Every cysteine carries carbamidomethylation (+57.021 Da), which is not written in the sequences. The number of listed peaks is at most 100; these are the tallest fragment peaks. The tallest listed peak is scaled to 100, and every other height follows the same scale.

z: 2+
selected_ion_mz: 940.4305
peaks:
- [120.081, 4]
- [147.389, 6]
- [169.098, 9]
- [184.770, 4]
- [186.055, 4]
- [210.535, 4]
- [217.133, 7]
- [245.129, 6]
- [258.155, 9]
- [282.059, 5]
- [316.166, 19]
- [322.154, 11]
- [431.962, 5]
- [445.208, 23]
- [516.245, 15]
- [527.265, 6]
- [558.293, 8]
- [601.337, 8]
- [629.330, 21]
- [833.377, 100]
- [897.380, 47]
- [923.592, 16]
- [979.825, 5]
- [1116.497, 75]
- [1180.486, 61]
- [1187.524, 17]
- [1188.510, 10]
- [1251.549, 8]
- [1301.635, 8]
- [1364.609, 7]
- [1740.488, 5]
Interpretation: APFAELAPADPSFEDM[Oxidation]R (confidence 0.90)
Modified residues: oxidation on M16; Chemical formula: C83H122N20O28S; Intensity explained: 80%; Backbone bonds with an ion: 7 of 16; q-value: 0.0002; Measured neutral mass: 1878.846 Da; Residues whose order the peaks leave open: A1-P2, A4-E5, P8-D10, P11-D15, M16-R17
Fragment annotation:
immonium F	120.081
b2	169.098
y2-CH4SO	258.155
b3	316.166
y2	322.154
internal PFAE	445.208
b5	516.245
internal PFAEL	558.293
a6	601.337
b6	629.330
y7-CH4SO	833.377
y7	897.380
y10-CH4SO	1116.497
y10	1180.486
y11	1251.549
y12	1364.609

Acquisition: Organisms in this study: Spodoptera frugiperda and Trichoplusia ni. Conditions of this sample: strain: High Five; material: cells; extract: tryptic peptides, high pH reversed-phase prefractionated; method: MaxQuant Andromeda peak list, HCD FTMS. The protein sample was treated with trypsin for digestion. Peaks come from MaxQuant's processed lists, in which most multiply charged fragments are given as 1+.